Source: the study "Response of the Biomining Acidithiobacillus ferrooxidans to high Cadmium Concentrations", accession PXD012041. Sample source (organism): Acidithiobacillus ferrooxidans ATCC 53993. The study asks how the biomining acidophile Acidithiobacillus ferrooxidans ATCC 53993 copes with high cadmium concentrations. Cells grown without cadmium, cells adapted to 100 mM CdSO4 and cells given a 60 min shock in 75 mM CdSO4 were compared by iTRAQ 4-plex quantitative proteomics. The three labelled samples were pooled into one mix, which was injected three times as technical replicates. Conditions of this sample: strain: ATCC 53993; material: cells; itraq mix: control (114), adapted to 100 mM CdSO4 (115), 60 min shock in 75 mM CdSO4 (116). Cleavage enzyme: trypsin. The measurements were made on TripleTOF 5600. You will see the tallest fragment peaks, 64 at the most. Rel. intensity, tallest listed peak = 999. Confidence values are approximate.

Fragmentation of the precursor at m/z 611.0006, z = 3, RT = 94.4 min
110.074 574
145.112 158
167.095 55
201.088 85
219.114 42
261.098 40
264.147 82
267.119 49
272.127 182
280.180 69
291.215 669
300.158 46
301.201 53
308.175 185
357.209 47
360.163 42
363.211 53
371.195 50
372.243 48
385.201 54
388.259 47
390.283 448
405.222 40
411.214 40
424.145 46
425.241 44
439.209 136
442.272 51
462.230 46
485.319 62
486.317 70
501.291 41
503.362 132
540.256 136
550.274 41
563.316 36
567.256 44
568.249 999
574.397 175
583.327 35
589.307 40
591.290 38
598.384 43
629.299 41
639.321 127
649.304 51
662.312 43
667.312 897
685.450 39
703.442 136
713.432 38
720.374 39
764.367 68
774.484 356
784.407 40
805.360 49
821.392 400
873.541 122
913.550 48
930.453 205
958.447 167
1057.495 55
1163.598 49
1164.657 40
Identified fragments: y1 = 291.215, y2 = 390.283, y3 = 503.362, y4 = 574.397, y5 = 703.442, y6 = 774.484, y7 = 873.541, y10 = 1164.657, b1 = 308.175, b2 = 439.209, b3 = 568.249, b4 = 667.312, b5 = 764.367, b6 = 821.392, b7 = 958.447, b8 = 1057.495, b10++ = 629.299, b4-H2O = 649.304, a1 = 280.180, a2 = 411.214, a3 = 540.256, a4 = 639.321, a7 = 930.453
What it could be:
- (itraq4)-YMEVPGHVAEAIVK(itraq4)	0.99
Modified residues: an iTRAQ 4-plex tag on the N-terminus and an iTRAQ 4-plex tag on K14; Formula: C78[13C]6H135N19[15N]2O22S; Precursor mass error: -8.4 ppm; Protein match: Elongation factor G (fusA, B5ELX6); Protein positions: 682-695; Species: Acidithiobacillus ferrooxidans